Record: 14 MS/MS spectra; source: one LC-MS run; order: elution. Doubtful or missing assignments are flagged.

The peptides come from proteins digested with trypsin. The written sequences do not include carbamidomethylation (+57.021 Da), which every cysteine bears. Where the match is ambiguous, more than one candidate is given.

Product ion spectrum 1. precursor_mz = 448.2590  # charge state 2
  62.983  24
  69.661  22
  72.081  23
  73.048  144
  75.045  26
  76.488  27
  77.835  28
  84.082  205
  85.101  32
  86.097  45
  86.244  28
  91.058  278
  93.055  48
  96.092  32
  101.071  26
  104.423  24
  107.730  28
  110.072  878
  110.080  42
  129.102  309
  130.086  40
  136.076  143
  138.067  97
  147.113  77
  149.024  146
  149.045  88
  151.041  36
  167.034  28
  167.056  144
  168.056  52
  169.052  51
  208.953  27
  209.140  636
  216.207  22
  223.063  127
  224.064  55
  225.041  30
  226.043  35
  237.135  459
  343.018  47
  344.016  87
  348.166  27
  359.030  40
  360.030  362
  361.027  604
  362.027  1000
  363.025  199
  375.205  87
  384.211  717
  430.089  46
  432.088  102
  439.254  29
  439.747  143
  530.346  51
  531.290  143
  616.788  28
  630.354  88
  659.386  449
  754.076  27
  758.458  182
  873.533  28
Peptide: HVENIRK, 50%; or anything else, 50%
Peaks accounted for: 110.072 imm H | 209.140 a2 | 237.135 b2 | 659.386 y5 | 129.102 y1-H2O | 84.082 imm K-NH3 | 758.458 y6 | 439.747 prec-NH3²⁺ | 375.205 b6²⁺ | 147.113 y1 | 530.346 y4 | 86.097 imm L/I | 130.086 y1-NH3 | 439.254 prec-H2O²⁺ | 348.166 b3-H2O | 72.081 imm V

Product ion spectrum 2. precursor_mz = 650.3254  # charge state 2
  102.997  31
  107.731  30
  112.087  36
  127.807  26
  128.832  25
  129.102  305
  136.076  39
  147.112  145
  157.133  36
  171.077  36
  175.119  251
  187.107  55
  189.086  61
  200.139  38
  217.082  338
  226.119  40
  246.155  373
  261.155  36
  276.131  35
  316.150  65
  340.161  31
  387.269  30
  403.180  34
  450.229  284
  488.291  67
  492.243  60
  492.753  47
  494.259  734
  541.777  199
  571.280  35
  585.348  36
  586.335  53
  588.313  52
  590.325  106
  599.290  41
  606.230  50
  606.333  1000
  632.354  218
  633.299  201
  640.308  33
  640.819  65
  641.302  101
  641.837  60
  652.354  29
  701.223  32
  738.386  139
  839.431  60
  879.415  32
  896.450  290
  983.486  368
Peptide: no confident match

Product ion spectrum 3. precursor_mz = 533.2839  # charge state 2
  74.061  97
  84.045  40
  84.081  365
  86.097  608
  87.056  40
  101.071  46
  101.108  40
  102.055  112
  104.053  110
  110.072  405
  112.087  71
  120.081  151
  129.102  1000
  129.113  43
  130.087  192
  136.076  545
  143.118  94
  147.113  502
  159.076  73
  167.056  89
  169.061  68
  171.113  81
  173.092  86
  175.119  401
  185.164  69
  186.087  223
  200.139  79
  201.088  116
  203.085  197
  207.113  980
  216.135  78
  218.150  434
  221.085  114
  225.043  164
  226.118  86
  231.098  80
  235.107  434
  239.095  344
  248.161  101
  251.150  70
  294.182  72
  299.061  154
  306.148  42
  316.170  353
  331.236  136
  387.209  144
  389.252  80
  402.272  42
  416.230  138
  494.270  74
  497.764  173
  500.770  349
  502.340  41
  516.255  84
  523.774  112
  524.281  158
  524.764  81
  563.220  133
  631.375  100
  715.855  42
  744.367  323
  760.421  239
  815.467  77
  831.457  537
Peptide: AYAEELNKK, 95%
Mass error: +2.8 ppm; Intensity explained: 52%
Peaks accounted for: 129.102 y1-H2O | 207.113 a2 | 86.097 imm L/I | 136.076 imm Y | 831.457 y7 | 147.113 y1 | 235.107 b2 | 84.081 imm K-NH3 | 760.421 y6 | 130.087 y1-NH3 | 497.764 y8²⁺ | 524.281 prec-H2O²⁺ | 416.230 y7²⁺ | 102.055 imm E | 631.375 y5 | 524.764 prec-NH3²⁺ | 389.252 y3 | 306.148 b3 | 502.340 y4 | 87.056 imm N | 101.108 imm K | 84.045 imm E-H2O

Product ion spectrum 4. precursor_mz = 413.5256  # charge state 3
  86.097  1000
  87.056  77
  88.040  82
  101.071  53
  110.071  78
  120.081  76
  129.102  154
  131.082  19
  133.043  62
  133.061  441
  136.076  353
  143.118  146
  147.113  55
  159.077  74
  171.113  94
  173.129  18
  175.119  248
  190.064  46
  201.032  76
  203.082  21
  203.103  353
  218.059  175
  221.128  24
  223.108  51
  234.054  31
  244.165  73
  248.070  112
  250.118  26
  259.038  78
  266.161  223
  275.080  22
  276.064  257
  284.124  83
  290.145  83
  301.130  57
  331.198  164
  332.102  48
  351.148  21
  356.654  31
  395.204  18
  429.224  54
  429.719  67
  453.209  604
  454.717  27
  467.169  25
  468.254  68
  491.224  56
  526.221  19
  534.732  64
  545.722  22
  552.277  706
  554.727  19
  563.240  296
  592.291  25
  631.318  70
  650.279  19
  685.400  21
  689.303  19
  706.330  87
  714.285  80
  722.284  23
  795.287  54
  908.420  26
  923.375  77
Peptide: no confident match

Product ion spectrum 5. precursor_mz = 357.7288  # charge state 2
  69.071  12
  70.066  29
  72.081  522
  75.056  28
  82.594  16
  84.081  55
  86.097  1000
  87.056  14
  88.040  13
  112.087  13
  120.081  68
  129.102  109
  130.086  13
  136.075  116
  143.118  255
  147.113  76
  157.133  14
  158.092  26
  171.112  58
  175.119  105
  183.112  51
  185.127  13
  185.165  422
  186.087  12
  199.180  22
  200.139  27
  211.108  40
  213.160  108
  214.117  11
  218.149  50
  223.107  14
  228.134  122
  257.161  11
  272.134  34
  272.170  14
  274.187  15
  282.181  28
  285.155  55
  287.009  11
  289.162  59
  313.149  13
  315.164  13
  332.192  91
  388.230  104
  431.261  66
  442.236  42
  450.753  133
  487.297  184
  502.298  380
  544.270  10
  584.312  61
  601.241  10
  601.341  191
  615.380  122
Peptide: VLAVNAK, 85%; or VIAVNAK, 10%
I/L variants: identical fragment masses.
Mass error: -0.7 ppm; Intensity explained: 69%
Peaks accounted for (top candidate): 86.097 imm L/I | 72.081 imm V | 185.165 a2 | 502.298 y5 | 143.118 int AV-CO | 615.380 y6 | 129.102 y1-H2O | 213.160 b2 | 332.192 y3 | 147.113 y1 | 431.261 y4 | 171.112 int AV | 285.155 int AVN | 84.081 imm K-NH3 | 218.149 y2 | 200.139 y2-H2O | 158.092 int NA-CO | 87.056 imm N | 157.133 int LA-CO | 185.127 int LA | 315.164 y3-NH3 | 130.086 y1-NH3 | 186.087 int NA | 214.117 int VN

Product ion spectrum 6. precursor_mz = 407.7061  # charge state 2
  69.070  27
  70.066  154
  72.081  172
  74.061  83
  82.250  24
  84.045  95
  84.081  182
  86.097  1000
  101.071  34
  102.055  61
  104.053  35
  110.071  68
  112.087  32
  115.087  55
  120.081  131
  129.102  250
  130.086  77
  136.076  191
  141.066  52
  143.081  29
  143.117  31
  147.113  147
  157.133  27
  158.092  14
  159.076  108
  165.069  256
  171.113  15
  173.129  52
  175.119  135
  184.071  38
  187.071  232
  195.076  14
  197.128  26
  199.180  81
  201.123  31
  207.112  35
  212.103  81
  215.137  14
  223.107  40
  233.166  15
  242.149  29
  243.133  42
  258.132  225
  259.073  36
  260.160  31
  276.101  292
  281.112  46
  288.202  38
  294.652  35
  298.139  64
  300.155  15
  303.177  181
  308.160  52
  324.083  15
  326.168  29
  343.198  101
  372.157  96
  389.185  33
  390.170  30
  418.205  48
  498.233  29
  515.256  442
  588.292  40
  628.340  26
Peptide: ADLPDQR, 70%; or anything else, 30%
Peaks accounted for: 86.097 imm L/I | 515.256 y4 | 187.071 b2 | 258.132 y4²⁺ | 303.177 y2 | 70.066 imm P | 175.119 y1 | 159.076 a2 | 84.045 imm Q-NH3 | 418.205 y3 | 101.071 imm Q | 112.087 imm R-NH3 | 326.168 int DLP | 498.233 y4-NH3 | 628.340 y5 | 300.155 b3 | 158.092 y1-NH3

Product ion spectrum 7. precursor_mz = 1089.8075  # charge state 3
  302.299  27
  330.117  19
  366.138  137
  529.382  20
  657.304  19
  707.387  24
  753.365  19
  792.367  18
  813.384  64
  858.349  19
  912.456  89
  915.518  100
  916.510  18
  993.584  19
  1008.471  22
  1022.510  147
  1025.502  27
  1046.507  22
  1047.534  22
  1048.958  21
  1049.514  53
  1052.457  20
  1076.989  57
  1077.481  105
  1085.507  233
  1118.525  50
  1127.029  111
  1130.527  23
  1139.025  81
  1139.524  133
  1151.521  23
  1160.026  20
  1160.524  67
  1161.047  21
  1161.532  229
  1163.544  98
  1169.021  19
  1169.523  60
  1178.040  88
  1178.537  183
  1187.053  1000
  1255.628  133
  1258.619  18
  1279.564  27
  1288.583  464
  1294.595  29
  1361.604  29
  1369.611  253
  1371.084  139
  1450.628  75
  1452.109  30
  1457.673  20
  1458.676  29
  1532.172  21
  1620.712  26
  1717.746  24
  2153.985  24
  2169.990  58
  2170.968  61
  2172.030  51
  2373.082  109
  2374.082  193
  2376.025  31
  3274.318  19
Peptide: none found

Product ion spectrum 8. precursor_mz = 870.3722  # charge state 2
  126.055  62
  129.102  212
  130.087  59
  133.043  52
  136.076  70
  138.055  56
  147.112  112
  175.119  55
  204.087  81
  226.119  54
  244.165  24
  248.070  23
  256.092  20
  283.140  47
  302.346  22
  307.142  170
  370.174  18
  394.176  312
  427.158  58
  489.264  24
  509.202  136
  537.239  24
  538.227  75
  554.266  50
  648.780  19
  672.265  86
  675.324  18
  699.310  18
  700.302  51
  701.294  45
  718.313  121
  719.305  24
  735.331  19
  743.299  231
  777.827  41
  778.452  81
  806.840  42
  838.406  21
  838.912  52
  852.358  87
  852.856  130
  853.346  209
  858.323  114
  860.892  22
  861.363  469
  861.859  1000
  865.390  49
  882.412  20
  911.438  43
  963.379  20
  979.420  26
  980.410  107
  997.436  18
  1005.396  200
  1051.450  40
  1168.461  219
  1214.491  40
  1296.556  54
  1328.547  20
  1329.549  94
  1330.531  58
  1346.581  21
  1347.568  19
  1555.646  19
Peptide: not identified

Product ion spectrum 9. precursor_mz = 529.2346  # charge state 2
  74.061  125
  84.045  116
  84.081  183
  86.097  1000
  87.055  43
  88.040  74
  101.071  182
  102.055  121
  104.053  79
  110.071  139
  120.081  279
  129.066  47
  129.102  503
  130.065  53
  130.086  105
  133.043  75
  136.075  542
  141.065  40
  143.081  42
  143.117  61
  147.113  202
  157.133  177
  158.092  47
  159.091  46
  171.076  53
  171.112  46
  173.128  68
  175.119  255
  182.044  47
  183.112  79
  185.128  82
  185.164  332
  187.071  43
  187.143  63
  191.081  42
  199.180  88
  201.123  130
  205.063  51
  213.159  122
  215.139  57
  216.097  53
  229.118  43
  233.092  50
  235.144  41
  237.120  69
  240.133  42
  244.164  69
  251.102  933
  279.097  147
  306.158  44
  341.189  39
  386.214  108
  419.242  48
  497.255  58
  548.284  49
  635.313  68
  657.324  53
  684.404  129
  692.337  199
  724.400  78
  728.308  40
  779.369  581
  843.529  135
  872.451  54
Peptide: DYSGSEIMR, 99%
Mass error: +0.0 ppm; Intensity explained: 48%
Peaks accounted for: 86.097 imm L/I | 251.102 a2 | 779.369 y7 | 136.075 imm Y | 175.119 y1 | 692.337 y6 | 279.097 b2 | 102.055 imm E | 84.045 imm E-H2O | 104.053 imm M | 88.040 a1 | 635.313 y5 | 548.284 y4 | 419.242 y3 | 158.092 y1-NH3 | 306.158 y2

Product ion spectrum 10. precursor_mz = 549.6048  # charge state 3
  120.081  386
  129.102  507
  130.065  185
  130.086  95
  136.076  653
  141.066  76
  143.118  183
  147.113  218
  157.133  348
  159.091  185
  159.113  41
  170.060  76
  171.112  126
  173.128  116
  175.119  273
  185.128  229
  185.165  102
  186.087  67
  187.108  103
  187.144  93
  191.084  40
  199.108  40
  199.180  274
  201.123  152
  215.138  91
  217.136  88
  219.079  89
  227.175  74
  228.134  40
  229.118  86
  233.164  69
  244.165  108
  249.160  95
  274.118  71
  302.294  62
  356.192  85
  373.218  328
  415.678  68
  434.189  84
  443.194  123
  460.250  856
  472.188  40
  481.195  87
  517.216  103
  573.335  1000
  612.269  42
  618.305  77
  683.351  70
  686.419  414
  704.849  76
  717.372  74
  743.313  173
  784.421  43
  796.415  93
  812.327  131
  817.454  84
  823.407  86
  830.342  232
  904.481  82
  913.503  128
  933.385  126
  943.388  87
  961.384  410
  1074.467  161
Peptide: unknown

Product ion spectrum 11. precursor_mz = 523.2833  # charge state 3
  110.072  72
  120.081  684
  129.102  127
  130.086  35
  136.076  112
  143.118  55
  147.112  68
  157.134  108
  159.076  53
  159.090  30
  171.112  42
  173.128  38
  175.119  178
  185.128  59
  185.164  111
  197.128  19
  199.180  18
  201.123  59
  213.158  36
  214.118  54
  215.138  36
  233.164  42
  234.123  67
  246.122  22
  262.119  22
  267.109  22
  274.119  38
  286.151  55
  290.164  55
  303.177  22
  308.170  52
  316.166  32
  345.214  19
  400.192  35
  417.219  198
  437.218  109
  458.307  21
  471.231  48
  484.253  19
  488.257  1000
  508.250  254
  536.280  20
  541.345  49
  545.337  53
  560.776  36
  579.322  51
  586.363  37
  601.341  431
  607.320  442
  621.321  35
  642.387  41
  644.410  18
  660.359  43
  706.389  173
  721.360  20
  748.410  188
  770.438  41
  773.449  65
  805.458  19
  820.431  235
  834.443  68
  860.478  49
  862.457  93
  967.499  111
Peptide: unknown

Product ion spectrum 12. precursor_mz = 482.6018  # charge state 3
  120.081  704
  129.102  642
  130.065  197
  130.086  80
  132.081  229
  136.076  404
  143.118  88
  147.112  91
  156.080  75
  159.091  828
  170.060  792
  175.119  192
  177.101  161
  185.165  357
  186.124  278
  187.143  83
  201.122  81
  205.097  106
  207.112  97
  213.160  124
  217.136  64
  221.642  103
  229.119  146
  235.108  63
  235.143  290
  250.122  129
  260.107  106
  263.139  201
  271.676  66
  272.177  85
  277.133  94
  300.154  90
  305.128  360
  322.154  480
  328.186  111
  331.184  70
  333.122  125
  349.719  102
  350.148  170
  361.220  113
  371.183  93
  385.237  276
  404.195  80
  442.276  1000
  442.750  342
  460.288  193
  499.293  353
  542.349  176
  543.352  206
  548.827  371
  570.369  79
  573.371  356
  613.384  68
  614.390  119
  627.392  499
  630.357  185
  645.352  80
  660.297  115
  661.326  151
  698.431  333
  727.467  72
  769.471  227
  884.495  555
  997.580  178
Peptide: no peptide assigned

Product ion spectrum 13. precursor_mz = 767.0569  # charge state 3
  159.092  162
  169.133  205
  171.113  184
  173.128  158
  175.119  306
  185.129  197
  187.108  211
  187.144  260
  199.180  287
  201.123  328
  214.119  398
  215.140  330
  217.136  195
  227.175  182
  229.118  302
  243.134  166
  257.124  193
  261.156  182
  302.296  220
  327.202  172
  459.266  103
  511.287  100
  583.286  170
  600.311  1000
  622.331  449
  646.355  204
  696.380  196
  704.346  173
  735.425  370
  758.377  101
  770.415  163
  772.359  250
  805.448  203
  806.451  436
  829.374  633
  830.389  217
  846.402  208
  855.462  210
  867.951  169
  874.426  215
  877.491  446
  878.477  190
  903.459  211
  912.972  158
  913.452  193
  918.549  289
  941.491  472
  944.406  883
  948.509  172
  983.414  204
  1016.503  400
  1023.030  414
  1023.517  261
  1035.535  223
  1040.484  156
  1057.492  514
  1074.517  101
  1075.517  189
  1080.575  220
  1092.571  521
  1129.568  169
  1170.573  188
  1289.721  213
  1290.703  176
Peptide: AAAIEGADFVALILDGGDPNGANK, 90%
Mass error: -0.1 ppm; Intensity explained: 30%
Peaks accounted for: 600.311 y6 | 944.406 y10 | 829.374 y9 | 1057.492 y11 | 1016.503 b11 | 214.119 b3 | 772.359 y8 | 846.402 b9 | 913.452 y19-H2O²⁺ | 1170.573 y12 | 261.156 y2 | 327.202 b4 | 583.286 y6-NH3

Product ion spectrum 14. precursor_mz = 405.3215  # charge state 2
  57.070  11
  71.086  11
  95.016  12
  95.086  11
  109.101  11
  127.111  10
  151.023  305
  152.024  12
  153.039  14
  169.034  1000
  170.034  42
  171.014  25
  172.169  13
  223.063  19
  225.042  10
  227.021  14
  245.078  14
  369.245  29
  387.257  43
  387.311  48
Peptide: no peptide assigned